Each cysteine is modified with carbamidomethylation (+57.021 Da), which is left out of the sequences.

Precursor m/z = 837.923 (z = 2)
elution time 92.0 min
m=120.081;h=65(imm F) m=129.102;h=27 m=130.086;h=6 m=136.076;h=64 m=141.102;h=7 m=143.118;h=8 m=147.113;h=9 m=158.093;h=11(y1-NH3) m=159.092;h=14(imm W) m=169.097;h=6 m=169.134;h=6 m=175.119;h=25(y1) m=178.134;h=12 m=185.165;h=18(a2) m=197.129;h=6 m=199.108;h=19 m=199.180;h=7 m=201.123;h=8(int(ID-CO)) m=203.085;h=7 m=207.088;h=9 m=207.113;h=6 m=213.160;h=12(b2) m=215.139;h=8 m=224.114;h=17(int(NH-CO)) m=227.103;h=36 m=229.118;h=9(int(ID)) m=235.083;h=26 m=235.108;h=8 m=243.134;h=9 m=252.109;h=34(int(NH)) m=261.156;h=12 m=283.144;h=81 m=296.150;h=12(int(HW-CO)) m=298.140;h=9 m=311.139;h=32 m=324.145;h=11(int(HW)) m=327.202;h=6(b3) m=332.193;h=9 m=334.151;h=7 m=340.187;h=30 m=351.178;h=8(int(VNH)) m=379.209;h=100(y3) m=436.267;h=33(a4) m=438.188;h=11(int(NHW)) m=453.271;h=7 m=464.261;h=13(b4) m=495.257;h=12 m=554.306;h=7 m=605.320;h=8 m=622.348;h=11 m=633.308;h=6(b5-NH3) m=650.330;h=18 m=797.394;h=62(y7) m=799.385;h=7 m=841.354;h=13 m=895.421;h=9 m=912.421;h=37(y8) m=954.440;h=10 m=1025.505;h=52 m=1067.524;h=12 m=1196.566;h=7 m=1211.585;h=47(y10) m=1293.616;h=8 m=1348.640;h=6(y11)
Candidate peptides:
1) IVNHWIDFGVDGFR, confident
Modifications: none
Molecular formula: C79H111N21O20
Share of listed intensity explained: 47%
Cleavages seen: 7 of 13
Measured neutral mass: 1673.831 Da

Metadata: This one is from Staphylococcus aureus. Conditions of this sample: strain: SA191REV (sequence type 239); material: cells; medium: LB. Digest: trypsin. Spectrometer: Q Exactive HF.